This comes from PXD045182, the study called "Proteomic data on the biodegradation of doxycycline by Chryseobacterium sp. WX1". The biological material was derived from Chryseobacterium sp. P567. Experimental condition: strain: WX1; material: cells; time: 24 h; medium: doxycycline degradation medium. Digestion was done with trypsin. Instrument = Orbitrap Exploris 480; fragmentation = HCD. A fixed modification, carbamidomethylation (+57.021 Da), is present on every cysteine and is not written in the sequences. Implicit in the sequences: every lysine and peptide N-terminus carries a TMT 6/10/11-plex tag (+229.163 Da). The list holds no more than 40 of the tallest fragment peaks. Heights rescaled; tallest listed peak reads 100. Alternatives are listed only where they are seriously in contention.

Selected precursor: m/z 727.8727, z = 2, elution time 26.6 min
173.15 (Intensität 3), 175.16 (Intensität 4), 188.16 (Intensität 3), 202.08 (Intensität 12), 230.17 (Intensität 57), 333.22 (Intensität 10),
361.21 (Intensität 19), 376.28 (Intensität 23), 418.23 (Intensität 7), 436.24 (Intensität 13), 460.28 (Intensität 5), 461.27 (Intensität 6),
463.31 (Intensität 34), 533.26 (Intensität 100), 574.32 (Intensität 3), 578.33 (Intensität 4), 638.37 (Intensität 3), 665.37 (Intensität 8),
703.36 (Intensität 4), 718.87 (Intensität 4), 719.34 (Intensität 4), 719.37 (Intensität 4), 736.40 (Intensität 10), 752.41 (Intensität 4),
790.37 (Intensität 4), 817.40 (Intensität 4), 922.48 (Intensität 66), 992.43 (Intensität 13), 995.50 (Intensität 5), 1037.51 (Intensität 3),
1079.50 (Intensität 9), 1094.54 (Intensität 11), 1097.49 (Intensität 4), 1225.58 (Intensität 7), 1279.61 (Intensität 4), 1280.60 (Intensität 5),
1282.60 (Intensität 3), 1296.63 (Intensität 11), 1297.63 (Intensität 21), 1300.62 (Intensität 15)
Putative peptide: MGDWASDSK 0.99
Modified residues: only the fixed ones
Molecular formula: C57[13C]8H101N13[15N]2O20S
Calculated mass: 1453.7277 Da
Error: +2.2 ppm
Bond coverage: 8 of 8
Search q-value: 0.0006
Order taken from the database: none
Fragment ions:
- intact tag, 230.17
- a1, 333.22
- b1, 361.21
- y1, 376.28
- b2, 418.23
- y2, 463.31
- b3, 533.26
- y3, 578.33
- y4, 665.37
- precursor-H2O++, 718.87
- b4, 719.34
- y5-NH3, 719.37
- y5, 736.40
- b5, 790.37
- y6, 922.48
- b7, 992.43
- y7, 1037.51